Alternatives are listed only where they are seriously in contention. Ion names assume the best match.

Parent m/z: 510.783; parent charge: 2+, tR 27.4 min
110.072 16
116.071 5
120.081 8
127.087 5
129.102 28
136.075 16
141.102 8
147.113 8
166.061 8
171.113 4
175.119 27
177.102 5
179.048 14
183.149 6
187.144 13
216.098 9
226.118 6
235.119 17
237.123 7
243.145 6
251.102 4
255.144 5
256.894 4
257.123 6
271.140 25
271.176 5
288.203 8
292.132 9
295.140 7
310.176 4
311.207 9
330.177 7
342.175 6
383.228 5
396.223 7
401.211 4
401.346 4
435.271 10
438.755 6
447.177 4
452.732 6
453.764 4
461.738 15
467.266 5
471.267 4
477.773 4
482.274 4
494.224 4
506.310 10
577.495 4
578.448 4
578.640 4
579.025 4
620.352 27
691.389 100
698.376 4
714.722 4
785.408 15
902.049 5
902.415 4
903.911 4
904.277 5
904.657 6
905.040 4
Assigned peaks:
120.081: imm F
175.119: y1+
257.123: internal ANA
271.176: y2-NH3+
288.203: y2+
330.177: b2+
401.211: b3+
435.271: y3+
467.266: y7++
506.310: y4+
620.352: y5+
691.389: y6+
Peptide candidates:
* SK[GG]ANAFLR [secure, 99%]
PTMs: a diglycine remnant of ubiquitin on K2; Calculated mass: 1019.5512 Da; Backbone bonds with an ion: 7 of 7; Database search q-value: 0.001; From protein: Eukaryotic translation initiation factor 3 subunit C (NIP1, A0A0F7SM04); Residues: 85-92; Species: Phaffia rhodozyma; Observed mass: 1019.551 Da; Residues whose order the peaks leave open: none

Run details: Species of origin: Phaffia rhodozyma. Sample conditions: strain: CBS 6938; genotype: wild type; material: cells; time: 12 h culture; extract: K-ε-GG ubiquitin remnant peptide enrichment. The proteins underwent trypsin digestion. MS instrument: Q Exactive HF-X | fragmentation: HCD.